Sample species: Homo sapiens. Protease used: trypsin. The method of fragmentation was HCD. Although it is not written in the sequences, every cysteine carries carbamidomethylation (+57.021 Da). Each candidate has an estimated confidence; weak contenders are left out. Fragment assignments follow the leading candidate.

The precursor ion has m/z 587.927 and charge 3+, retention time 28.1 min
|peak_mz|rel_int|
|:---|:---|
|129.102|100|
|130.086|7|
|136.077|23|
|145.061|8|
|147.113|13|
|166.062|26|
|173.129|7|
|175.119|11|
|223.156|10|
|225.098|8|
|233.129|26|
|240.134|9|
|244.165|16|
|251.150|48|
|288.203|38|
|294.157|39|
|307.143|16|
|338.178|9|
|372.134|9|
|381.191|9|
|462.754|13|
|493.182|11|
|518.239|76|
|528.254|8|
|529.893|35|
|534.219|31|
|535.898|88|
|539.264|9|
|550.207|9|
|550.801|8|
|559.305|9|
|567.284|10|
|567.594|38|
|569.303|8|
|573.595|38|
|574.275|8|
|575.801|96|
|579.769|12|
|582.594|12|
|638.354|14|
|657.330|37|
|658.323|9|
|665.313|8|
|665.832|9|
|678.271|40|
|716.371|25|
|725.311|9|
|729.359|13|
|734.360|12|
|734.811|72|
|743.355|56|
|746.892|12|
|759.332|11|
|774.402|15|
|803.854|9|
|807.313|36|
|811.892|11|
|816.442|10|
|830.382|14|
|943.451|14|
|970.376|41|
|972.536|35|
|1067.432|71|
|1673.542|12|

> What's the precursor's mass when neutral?
1760.759 Da, where the mass equals 3 times (m/z − 1.00728).

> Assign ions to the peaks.
147.11	y1 +K
307.14	y2 +C
518.24	y4 +PN
678.27	y5 +C
807.31	y6 +E
970.38	y7 +Y
1067.43	y8 +P
534.22	y8²⁺
734.81	y12²⁺
535.90	y13³⁺ +H
294.16	b2 +(+43.01)-IH
381.19	b3 +S
130.09	y1-NH3
129.10	a1
372.13	int CPN
136.08	immonium Y

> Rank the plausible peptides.
- (+43.01)-IHSGEKPYECPNCK, 99%